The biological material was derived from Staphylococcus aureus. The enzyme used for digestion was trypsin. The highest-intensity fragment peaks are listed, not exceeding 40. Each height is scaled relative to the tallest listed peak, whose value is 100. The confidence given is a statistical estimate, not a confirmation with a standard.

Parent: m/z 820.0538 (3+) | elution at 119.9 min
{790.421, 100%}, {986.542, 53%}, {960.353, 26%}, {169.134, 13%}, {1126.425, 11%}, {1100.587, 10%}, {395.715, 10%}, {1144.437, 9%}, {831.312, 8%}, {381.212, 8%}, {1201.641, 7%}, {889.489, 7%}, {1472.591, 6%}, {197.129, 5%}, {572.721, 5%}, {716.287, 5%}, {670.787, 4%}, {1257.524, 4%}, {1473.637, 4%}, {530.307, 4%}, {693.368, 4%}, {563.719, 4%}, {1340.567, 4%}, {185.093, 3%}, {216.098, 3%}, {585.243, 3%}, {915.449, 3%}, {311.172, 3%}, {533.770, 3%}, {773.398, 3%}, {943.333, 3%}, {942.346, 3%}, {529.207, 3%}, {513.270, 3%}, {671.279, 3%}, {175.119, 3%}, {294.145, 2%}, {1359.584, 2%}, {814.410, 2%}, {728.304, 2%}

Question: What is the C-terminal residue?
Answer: Residue: arginine (R).

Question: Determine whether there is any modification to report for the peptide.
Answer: No modification to report.

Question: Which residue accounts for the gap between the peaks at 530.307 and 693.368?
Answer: The spacing comes out at 163.061. That corresponds to tyrosine (Y), residue mass 163.063.

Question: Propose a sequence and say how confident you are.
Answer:
1) FGHNEMDEPSITNPVPYQNIR [0.99]

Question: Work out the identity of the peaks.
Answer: 169.134: internal PV-CO, 175.119: y1, 185.093: internal PS, 197.129: internal PV, 216.098: internal TN, 311.172: internal NPV, 395.715: y6^2, 513.270: internal PSITN, 529.207: b9^2, 530.307: y4, 563.719: b10-H2O^2, 572.721: b10^2, 585.243: b5, 670.787: b12-H2O^2, 671.279: b12-NH3^2, 693.368: y5, 716.287: b6, 773.398: y6-NH3, 790.421: y6, 831.312: b7, 889.489: y7, 942.346: b8-H2O, 943.333: b8-NH3, 960.353: b8, 986.542: y8, 1100.587: y9, 1126.425: b10-H2O, 1144.437: b10, 1201.641: y10, 1257.524: b11, 1340.567: b12-H2O